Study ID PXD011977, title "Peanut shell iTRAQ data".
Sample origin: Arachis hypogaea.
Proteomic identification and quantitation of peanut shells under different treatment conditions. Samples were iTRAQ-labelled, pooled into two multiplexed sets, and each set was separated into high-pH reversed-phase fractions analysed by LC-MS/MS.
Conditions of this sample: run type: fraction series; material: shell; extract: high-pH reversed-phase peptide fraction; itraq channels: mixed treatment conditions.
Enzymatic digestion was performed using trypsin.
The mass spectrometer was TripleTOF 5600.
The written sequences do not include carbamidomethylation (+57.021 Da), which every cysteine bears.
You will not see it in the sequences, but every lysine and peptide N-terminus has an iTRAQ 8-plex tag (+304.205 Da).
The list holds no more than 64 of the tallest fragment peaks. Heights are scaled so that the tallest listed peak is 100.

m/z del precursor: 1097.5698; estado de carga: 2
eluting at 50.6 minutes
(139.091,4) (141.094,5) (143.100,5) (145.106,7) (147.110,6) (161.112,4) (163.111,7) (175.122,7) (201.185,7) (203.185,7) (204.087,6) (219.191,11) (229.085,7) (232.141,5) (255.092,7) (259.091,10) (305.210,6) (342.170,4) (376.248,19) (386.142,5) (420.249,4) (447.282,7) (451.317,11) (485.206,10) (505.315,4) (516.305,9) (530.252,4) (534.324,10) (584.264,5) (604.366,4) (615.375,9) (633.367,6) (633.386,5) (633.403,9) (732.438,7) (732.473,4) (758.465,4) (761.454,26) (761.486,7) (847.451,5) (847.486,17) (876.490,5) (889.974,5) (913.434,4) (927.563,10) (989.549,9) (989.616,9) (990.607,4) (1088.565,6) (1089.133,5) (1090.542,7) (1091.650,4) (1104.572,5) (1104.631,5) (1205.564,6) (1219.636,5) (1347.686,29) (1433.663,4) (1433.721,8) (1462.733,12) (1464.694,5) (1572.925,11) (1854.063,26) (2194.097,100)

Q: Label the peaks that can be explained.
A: 175.122 is y(1), 232.141 is y(2), 376.248 is b(1), 447.282 is b(2), 516.305 is b(3)-H2O, 534.324 is b(3), 615.375 is b(4)-H2O, 633.386 is b(4), 761.454 is y(7), 847.486 is b(6), 876.490 is y(8), 1088.565 is prec-H2O++, 1219.636 is y(11), 1347.686 is y(13), 1433.721 is b(12), 1462.733 is y(14)

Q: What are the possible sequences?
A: AASVVDGADDLDFGLLVGR
Estimated probability: 0.99
Alternatives: none found

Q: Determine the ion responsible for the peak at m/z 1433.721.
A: The ion b(12) accounts for m/z 1433.721: the first 12 residues (AASVVDGADDLD), charge 1+.

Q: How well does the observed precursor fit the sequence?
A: Calculated m/z: 1097.5865; error: -15.2 ppm.

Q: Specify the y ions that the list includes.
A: y1, y2, y7, y8, y11, y13 and y14.